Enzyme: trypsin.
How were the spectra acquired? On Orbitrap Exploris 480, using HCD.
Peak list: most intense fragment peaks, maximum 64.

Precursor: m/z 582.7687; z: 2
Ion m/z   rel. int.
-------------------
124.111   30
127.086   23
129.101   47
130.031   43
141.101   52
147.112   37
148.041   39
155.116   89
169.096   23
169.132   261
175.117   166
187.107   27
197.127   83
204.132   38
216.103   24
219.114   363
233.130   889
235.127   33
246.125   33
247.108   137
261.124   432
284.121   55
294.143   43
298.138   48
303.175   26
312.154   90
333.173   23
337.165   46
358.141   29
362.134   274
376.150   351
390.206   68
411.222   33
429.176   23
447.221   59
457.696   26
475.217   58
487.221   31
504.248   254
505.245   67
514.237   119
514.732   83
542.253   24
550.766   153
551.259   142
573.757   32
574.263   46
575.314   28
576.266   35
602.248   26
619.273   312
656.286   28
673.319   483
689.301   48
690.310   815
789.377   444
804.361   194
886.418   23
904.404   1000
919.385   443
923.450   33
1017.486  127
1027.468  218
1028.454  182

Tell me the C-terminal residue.
Arginine (R).

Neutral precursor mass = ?
The calculation (m/z − 1.00728) × 2 returns 1163.523 Da.

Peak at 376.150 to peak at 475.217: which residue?
A gap of 99.067 fits valine (V), residue mass 99.068.

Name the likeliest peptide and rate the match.
M(ox)LDVADNSGAR
Confidence in the match: almost certain, 99%

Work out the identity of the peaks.
y1 = 175.12, y3 = 303.18, y4 = 390.21, y5 = 504.25, y6 = 619.27, y7 = 690.31, y8 = 789.38, y9 = 904.40, y10 = 1017.49, b2 = 261.12, b3 = 376.15, b4 = 475.22, y5-NH3 = 487.22, y6-NH3 = 602.25, b2-CH4SO = 197.13, b3-CH4SO = 312.15, b3-H2O = 358.14, b4-CH4SO = 411.22, a2 = 233.13, a4 = 447.22, parent-CH4SO++ = 550.77, parent-H2O++ = 573.76, parent-H2O++ iso1 = 574.26